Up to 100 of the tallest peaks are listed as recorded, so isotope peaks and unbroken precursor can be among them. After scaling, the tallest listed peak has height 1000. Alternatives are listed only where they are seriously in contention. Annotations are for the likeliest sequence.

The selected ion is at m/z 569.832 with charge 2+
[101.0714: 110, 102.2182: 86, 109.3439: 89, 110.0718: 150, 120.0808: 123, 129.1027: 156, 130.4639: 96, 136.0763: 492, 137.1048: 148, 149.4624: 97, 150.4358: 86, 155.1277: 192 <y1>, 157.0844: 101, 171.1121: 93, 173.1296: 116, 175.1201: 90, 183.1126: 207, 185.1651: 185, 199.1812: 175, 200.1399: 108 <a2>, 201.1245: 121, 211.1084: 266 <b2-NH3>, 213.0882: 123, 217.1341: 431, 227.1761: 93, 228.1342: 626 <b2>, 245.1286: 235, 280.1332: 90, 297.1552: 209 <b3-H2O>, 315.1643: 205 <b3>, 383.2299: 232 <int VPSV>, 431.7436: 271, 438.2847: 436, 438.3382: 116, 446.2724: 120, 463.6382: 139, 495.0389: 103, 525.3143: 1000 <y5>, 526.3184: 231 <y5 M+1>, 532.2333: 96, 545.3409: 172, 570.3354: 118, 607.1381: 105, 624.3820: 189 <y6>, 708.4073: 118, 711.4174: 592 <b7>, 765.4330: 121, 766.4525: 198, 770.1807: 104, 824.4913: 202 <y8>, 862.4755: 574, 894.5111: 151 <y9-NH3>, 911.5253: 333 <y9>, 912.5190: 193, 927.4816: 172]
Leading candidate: LNSLSVPSVSK[Label:13C(6)15N(2)]
Conf.: firm, 99%
Mods: a heavy SILAC label on K11
Intensity explained: 40%
Backbone bonds with an ion: 6 of 10
Taxon: Homo sapiens
Measured neutral mass: 1137.649 Da
Residues the ladder does not order: L1-N2, L4-S5, S8-S10

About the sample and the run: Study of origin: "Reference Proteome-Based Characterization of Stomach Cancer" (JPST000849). The sample originates from Homo sapiens. The sample: strain: MKN-74; material: cells; health: stomach cancer; fraction: fraction 7. Digestion was done with trypsin. MS/MS on Q Exactive, fragmentation by HCD.